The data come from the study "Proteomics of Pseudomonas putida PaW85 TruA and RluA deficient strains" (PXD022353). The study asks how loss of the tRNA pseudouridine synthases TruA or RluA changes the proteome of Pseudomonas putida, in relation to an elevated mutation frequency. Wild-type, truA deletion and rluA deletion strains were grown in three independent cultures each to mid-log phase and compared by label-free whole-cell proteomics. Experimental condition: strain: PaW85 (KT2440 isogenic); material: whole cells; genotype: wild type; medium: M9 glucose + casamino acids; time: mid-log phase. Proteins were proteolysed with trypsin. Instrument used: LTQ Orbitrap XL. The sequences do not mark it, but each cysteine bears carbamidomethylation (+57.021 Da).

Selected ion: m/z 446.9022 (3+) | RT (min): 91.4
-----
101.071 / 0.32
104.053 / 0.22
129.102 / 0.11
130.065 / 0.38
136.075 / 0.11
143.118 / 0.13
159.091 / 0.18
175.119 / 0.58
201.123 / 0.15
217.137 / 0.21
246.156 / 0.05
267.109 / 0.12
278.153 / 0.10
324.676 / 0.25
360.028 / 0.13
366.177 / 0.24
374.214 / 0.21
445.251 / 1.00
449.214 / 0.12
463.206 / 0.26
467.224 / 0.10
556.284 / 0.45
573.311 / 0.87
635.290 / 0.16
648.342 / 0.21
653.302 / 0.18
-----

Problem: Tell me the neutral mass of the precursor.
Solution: The neutral mass is 1337.685 Da, from (m/z − 1.00728) × 3.

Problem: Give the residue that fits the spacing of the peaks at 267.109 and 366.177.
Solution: The gap amounts to 99.068; the matching residue is valine (V) at residue mass 99.068.

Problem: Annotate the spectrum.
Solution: 175.119 y1, 246.156 y2, 374.214 y3, 445.251 y4, 573.311 y5, 267.109 b2, 366.177 b3, 467.224 b4, 653.302 b5, 556.284 y5-NH3, 449.214 b4-H2O, 635.290 b5-H2O, 201.123 internal-VT, 101.071 imm Q, 159.091 imm W

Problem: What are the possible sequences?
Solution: EHVTWLQAQAR, probability 99%

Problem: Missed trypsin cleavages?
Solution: No site was missed.

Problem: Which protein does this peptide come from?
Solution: AraC-family transcriptional regulator (gbdR, Q88R36), residues 101 to 111.

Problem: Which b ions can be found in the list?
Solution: b2, b3, b4 and b5.

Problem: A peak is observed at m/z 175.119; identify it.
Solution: That peak, m/z 175.119, is y1: the last residue (R), charge 1+.